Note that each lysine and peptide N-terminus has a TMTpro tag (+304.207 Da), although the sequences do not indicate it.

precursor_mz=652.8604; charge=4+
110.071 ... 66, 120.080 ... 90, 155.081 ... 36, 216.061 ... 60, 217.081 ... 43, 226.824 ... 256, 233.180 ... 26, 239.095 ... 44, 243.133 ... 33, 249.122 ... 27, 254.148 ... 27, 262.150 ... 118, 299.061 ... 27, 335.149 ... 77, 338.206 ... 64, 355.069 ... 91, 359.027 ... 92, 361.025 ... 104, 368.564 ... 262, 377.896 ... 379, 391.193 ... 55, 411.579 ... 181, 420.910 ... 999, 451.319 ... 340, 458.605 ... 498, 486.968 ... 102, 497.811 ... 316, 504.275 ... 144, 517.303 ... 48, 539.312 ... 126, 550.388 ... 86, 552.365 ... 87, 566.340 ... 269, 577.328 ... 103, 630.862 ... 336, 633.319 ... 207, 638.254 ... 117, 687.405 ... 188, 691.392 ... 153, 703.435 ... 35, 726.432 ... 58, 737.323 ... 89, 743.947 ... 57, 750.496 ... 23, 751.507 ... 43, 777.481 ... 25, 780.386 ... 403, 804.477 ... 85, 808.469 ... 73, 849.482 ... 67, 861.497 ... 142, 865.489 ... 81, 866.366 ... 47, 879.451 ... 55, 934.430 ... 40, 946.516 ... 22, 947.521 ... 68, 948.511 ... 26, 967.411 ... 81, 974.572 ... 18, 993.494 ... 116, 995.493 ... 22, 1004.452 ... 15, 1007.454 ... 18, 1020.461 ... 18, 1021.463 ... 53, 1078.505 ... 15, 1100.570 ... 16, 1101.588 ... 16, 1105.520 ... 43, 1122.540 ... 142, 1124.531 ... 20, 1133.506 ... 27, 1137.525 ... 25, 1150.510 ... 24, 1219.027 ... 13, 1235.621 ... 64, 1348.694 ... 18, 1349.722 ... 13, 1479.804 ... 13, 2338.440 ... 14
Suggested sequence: KQEHELIENVFELESR (confidence 0.99)
Mods: only the fixed ones | Error: -1.1 ppm | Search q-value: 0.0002
Fragment annotation: 262.150 y2 | 391.193 y3 | 504.275 y4 | 633.319 y5 | 780.386 y6 | 879.451 y7 | 993.494 y8 | 1122.540 y9 | 1235.621 y10 | 497.811 b3^2 | 566.340 b4^2 | 377.896 b4^3 | 630.862 b5^2 | 420.910 b5^3 | 687.405 b6^2 | 458.605 b6^3 | 743.947 b7^2 | 808.469 b8^2 | 539.312 b8^3 | 865.489 b9^2 | 577.328 b9^3 | 1105.520 y9-NH3 | 217.081 internal ES | 243.133 internal EL | 110.071 imm(H) | 120.080 imm(F)

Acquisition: The proteins had been digested by trypsin. Data were collected on Orbitrap Fusion Lumos.